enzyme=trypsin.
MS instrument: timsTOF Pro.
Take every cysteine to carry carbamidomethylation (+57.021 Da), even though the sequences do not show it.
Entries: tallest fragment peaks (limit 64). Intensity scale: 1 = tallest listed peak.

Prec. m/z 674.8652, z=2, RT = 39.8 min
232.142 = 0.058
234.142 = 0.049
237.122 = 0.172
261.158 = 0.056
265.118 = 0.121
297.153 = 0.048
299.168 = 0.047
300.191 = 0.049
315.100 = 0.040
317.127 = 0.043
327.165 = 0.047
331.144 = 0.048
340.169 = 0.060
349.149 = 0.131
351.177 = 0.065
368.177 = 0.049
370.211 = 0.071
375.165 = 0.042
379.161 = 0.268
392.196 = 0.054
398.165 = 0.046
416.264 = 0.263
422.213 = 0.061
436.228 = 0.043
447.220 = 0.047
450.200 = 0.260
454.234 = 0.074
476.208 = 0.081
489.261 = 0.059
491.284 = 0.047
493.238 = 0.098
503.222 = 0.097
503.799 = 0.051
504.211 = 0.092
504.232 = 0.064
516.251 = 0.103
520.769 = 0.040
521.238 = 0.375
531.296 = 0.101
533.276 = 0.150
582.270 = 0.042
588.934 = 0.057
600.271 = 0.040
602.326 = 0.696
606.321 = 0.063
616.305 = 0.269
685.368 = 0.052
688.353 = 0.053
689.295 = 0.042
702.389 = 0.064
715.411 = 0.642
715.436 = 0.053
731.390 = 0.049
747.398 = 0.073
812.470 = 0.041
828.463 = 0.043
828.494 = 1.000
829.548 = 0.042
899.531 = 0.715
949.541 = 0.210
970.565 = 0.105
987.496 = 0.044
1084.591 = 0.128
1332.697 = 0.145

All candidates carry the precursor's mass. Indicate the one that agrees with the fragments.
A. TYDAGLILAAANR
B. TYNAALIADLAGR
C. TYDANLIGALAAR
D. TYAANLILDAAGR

Chosen: B (TYNAALIADLAGR). Matched b and y fragment ions: 2 for A, 14 for B, 2 for C and 8 for D.

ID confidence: confident, 99%
Explained peaks: 232.142 y(2), 416.264 y(4), 531.296 y(5), 602.326 y(6), 715.411 y(7), 828.494 y(8), 899.531 y(9), 970.565 y(10), 1084.591 y(11), 265.118 b(2), 379.161 b(3), 450.200 b(4), 521.238 b(5), 747.398 b(7), 503.222 b(5)-H2O, 504.211 b(5)-NH3, 616.305 b(6)-H2O, 237.122 a(2), 493.238 a(5), 349.149 internal-YNA, 370.211 internal-NAAL